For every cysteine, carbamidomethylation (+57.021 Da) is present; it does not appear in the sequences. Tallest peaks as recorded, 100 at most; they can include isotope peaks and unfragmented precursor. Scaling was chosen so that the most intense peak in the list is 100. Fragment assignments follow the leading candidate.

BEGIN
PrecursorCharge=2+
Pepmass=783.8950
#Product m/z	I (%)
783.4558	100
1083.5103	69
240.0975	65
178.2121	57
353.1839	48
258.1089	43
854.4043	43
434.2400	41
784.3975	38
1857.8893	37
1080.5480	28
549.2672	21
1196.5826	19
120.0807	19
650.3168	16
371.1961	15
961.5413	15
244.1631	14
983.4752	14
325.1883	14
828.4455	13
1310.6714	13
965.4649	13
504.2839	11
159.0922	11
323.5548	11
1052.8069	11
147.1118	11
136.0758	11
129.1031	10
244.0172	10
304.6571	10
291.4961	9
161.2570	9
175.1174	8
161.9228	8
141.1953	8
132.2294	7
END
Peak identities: y1 +K (147.1118), y3 +WT (434.2400), y4 +N[+0.9840] (549.2672), y5 +T (650.3168), y7 +GF (854.4043), y9 +TQ (1083.5103), b2 +EQ (258.1089), b3 +L (371.1961), y1-H2O (129.1031), b2-H2O (240.0975), b3-H2O (353.1839), imm(F) (120.0807), imm(W) (159.0922)
Possible peptides:
* EQLLTQGFTN[+0.9840]WTK (confidence 99%)
PTMs: deamidation on N10; Molecular formula: C71H107N17O23; Precursor mass error: +1.8 ppm; Explained intensity: 46%; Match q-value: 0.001; Neutral mass: 1565.775 Da; Order not fixed by the main ion series: E1-Q2, T5-Q6, G7-F8, W11-T12

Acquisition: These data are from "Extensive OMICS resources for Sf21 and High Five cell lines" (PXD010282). The study's record names Spodoptera frugiperda and Trichoplusia ni. Sample conditions: strain: High Five; material: cells; extract: tryptic peptides, high pH reversed-phase prefractionated; method: MaxQuant Andromeda peak list, HCD FTMS. The proteins underwent trypsin digestion. Fragment peaks have been charge-reduced to 1+ wherever their charge could be determined.